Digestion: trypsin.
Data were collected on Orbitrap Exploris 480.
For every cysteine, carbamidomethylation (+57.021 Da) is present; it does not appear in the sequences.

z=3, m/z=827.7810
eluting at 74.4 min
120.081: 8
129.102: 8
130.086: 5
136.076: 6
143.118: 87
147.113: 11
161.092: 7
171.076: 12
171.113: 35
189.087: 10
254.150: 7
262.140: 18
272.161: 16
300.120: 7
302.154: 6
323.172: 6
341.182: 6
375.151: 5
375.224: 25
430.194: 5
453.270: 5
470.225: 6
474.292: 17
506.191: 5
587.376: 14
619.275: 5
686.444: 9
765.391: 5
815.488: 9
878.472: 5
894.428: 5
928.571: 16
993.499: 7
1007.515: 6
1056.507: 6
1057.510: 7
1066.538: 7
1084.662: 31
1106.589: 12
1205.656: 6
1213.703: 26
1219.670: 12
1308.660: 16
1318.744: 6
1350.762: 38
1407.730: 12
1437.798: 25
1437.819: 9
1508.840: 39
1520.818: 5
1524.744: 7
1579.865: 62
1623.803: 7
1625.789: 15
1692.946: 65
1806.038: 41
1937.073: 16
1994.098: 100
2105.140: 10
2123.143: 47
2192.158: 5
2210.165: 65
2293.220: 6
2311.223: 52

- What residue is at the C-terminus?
  It is lysine (K).

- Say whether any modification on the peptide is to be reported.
  Modifications to report: none.

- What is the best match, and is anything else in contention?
  GITSEGMILAASHEGVLEVLVLDK - near certain

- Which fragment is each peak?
  147.113 -> y1 +K | 262.140 -> y2 +D | 375.224 -> y3 +L | 474.292 -> y4 +V | 587.376 -> y5 +L | 686.444 -> y6 +V | 815.488 -> y7 +E | 928.571 -> y8 +L | 1084.662 -> y10 +GV | 1213.703 -> y11 +E | 1350.762 -> y12 +H | 1437.798 -> y13 +S | 1508.840 -> y14 +A | 1579.865 -> y15 +A | 1692.946 -> y16 +L | 1806.038 -> y17 +I | 1937.073 -> y18 +M | 1994.098 -> y19 +G | 2123.143 -> y20 +E | 2210.165 -> y21 +S | 2311.223 -> y22 +T | 171.113 -> b2 +GI | 272.161 -> b3 +T | 129.102 -> y1-H2O | 130.086 -> y1-NH3 | 2105.140 -> y20-H2O | 2192.158 -> y21-H2O | 2293.220 -> y22-H2O | 254.150 -> b3-H2O | 341.182 -> b4-H2O | 470.225 -> b5-H2O | 143.118 -> a2 | 161.092 -> internal TS-CO | 171.076 -> internal TS-H2O | 189.087 -> internal TS | 302.154 -> internal GMI | 375.151 -> internal TSEG

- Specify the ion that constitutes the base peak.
  That's y19 at m/z 1994.098, in other words the last 19 residues (GMILAASHEGVLEVLVLDK), charge 1+.